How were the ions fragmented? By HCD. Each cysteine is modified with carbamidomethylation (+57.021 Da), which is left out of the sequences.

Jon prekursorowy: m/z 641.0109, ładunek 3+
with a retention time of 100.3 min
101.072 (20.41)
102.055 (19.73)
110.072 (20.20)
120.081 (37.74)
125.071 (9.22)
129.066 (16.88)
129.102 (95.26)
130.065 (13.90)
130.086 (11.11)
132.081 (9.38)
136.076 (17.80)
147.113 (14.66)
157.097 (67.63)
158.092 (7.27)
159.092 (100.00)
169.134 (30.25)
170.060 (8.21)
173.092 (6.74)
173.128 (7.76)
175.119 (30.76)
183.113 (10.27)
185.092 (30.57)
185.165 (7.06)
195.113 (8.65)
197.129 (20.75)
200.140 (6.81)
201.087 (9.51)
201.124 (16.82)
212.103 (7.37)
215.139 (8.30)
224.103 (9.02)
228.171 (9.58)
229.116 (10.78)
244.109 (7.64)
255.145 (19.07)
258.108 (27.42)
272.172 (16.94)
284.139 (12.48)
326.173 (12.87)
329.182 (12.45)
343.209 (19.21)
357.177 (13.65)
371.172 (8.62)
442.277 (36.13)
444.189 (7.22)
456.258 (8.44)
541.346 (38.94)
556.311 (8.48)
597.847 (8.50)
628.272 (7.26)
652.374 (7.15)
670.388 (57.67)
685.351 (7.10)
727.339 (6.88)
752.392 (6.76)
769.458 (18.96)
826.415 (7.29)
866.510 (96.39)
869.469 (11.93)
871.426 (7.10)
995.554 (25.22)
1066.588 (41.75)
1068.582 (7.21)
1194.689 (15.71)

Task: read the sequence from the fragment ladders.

The 3+ precursor ion, m/z 641.0109, has neutral mass 1920.011 Da.

Starting from water plus a proton (19.018), the y series reads from the C-terminus:
y1 175.119: +156.101 = R
y2 272.172: +97.053 = P
y3 343.209: +71.037 = A
y4 442.277: +99.068 = V
y5 541.346: +99.069 = V
y6 670.388: +129.042 = E
y7 769.458: +99.070 = V
y8 866.510: +97.052 = P
y9 995.554: +129.044 = E
y10 1066.588: +71.034 = A
y11 1194.689: +128.101 = K
Remaining mass between the last y ion and MH+: 726.33 = a gap that this step does not resolve

b series, read from the N-terminus, starting from a proton (1.007):
b2 185.092: +184.085 = a gap, perhaps P + S
b3 371.172: +186.080 = W
b 628.272: +257.100 = a gap, perhaps A + W, or C(+57.02) + P, or E + Q
b 727.339: +99.067 = V

From these steps alone: {184.085}W{257.100}VKAEPVEVVAPR.

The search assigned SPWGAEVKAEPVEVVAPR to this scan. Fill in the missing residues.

SP accounts for the 184.085 gap (calc. 184.085).
GAE accounts for the 257.100 gap (calc. 257.101).
The peptide's calculated mass is 1920.011 Da.

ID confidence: firm
Fragment annotation: immonium W at 159.092, y8 at 866.510, a2 at 157.097, y6 at 670.388, y10 at 1066.588, y5 at 541.346, y4 at 442.277, y1 at 175.119, b2 at 185.092, internal-PV-28 at 169.134, internal-GAE at 258.108, y9 at 995.554, internal-PV at 197.129, internal-GA-28 at 101.072, immonium E at 102.055, y3 at 343.209, y2-17 at 255.145, y7 at 769.458, y2 at 272.172, internal-GA at 129.066, y11 at 1194.689, internal-GAEV at 357.177, internal-EPV at 326.173, internal-PW at 284.139, internal-KAE at 329.182, internal-VK at 228.171, internal-AE at 201.087, b3 at 371.172, y11^2 at 597.847, internal-WG at 244.109, y1-17 at 158.092, b6 at 628.272, internal-WGAE at 444.189, y6-18 at 652.374, b7 at 727.339, internal-KA at 200.140, internal-AE-28 at 173.092